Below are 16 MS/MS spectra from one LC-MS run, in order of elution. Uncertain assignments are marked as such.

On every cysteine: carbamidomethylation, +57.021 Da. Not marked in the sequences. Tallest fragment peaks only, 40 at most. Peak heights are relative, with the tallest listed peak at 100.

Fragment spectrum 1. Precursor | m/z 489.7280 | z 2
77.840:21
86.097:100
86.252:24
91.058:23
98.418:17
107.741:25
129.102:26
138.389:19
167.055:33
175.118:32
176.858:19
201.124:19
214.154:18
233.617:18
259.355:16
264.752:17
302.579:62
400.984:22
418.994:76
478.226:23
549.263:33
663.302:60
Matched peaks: 86.097 = immonium L/I; 175.118 = y1; 478.226 = y4; 549.263 = y5; 663.302 = y6
Interpretation: SDINATSDR
Conf.: probable
Formula: C37H63N13O18
Order taken from the database: S1-I3, T6-D8

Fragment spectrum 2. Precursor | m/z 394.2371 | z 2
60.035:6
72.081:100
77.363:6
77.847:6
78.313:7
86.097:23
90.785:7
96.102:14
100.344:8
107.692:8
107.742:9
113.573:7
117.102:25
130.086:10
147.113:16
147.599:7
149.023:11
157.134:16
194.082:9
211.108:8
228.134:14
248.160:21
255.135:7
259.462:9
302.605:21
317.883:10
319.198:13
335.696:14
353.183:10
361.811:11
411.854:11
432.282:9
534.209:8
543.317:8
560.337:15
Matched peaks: 72.081 = immonium V; 86.097 = immonium L/I; 130.086 = y1-17; 147.113 = y1; 211.108 = b2-17; 228.134 = b2; 248.160 = y2; 319.198 = y3; 335.696 = y6-18(2+); 432.282 = y4; 543.317 = y5-17; 560.337 = y5
Interpretation: VQQIATK
Conf.: probable
Formula: C34H62N10O11
Order taken from the database: V1-Q2

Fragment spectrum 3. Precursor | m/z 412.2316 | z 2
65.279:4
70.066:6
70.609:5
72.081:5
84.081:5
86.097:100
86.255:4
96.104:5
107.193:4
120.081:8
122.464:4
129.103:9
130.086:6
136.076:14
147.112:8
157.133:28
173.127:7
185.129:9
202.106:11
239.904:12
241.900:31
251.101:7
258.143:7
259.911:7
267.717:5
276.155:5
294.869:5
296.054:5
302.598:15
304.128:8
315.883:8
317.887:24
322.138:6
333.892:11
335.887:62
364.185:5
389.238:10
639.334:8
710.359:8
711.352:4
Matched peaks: 84.081 = immonium K-17; 86.097 = immonium L/I; 129.103 = y1-18; 130.086 = y1-17; 136.076 = immonium Y; 147.112 = y1; 157.133 = a2; 185.129 = b2; 251.101 = internal SY; 258.143 = y2-18; 276.155 = y2; 304.128 = internal ASY-18; 322.138 = internal ASY; 364.185 = internal SYL; 389.238 = y3; 639.334 = y5
Interpretation: LASYLEK
Conf.: likely

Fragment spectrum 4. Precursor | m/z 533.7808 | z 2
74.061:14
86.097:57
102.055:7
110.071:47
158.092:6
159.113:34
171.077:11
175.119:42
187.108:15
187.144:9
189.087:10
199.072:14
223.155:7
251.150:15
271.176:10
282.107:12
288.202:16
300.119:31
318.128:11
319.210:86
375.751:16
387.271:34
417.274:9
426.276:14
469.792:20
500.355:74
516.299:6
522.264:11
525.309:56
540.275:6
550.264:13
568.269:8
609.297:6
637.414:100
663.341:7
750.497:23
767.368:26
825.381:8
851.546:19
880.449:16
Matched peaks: nothing assigned
Interpretation: no peptide assigned

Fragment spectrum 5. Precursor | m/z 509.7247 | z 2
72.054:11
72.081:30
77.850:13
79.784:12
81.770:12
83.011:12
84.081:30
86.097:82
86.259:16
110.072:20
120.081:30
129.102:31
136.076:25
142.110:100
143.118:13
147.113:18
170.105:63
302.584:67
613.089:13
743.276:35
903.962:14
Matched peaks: nothing assigned
Interpretation: no reliable match

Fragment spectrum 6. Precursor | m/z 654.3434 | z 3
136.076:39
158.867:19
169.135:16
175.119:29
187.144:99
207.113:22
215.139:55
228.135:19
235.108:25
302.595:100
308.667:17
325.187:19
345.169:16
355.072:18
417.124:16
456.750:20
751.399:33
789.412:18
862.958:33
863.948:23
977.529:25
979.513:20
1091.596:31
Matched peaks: nothing assigned
Interpretation: unknown

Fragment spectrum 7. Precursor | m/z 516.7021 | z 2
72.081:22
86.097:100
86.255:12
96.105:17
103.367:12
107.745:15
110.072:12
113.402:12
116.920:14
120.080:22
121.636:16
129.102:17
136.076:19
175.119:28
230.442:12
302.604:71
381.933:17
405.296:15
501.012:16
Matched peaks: nothing assigned
Interpretation: unidentified

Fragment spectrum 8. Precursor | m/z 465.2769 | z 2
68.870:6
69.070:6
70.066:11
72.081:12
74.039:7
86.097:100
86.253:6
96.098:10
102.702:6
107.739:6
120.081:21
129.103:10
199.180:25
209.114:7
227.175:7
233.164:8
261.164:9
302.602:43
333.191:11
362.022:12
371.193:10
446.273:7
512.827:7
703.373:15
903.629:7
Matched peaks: 86.097 = immonium L/I; 129.103 = y1-18; 199.180 = a2; 227.175 = b2; 333.191 = y2; 371.193 = internal LEQ; 446.273 = y3; 703.373 = y5
Interpretation: ILEQLWK
Conf.: unlikely

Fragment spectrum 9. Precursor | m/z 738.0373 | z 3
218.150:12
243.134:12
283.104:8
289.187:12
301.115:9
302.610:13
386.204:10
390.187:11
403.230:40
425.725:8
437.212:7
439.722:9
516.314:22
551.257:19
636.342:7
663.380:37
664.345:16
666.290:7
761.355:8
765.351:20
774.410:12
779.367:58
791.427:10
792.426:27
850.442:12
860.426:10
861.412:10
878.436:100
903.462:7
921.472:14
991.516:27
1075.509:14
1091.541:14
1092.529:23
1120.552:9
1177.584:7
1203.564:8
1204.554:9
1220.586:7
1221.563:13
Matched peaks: nothing assigned
Interpretation: no confident match
Some peaks fit a peptide that may have been co-isolated: LGEHNIDVLEGNEQFINAAK, 3+, precursor 737.71. Ions: 218.150 = y2; 289.187 = y3; 403.230 = y4; 437.212 = b4; 516.314 = y5; 551.257 = b5; 663.380 = y6; 664.345 = b6; 779.367 = b7; 878.436 = b8; 991.516 = b9; 1091.541 = y10; 1177.584 = b11; 1220.586 = y11

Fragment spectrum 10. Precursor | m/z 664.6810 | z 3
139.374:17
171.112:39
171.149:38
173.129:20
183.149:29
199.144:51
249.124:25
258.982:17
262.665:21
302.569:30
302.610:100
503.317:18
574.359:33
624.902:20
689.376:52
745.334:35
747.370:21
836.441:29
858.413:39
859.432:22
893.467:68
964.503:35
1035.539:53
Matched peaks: nothing assigned
Interpretation: unknown

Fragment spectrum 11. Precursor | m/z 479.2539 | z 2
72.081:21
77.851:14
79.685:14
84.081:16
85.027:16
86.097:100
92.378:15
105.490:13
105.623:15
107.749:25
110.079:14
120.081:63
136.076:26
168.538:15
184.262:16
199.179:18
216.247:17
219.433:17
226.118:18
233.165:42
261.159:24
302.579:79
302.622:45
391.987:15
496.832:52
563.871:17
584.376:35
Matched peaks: nothing assigned
Interpretation: none found

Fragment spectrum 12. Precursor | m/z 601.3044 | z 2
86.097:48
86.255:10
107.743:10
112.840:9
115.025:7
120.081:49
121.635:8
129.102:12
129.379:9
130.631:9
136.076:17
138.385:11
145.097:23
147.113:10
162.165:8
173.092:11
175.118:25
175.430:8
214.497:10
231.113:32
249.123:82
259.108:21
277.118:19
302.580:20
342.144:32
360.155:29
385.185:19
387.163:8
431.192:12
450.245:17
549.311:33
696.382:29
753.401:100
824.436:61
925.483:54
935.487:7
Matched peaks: nothing assigned
Interpretation: unknown

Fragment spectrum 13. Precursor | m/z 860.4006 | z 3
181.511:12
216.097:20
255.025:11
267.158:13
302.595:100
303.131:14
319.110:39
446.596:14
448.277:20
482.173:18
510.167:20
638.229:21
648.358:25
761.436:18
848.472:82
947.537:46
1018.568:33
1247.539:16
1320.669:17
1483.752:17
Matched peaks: nothing assigned
Interpretation: not identified

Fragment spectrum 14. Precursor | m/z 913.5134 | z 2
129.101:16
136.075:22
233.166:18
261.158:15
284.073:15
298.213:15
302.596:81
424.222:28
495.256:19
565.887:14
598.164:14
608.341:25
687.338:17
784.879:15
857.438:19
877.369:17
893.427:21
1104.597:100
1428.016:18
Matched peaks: nothing assigned
Interpretation: unidentified

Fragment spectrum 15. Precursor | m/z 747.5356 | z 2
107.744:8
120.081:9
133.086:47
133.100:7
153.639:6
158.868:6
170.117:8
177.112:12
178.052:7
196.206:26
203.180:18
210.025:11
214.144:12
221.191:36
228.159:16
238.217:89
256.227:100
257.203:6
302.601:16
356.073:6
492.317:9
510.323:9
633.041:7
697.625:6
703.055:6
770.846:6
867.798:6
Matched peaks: nothing assigned
Interpretation: no peptide assigned

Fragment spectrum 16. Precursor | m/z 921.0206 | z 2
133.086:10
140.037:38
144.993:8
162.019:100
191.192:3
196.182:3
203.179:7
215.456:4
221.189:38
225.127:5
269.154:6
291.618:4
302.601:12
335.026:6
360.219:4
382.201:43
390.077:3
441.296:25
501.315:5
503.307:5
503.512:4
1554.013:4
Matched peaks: nothing assigned
Interpretation: no peptide assigned

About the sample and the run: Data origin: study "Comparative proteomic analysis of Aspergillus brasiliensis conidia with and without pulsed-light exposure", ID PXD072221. The material is from Aspergillus brasiliensis CBS 101740. Conditions of this sample: strain: CBS 101740; material: conidia; treatment: untreated control; dose: 0 J/cm2. Proteins were cut into peptides with trypsin. Analysis was carried out on Q Exactive HF.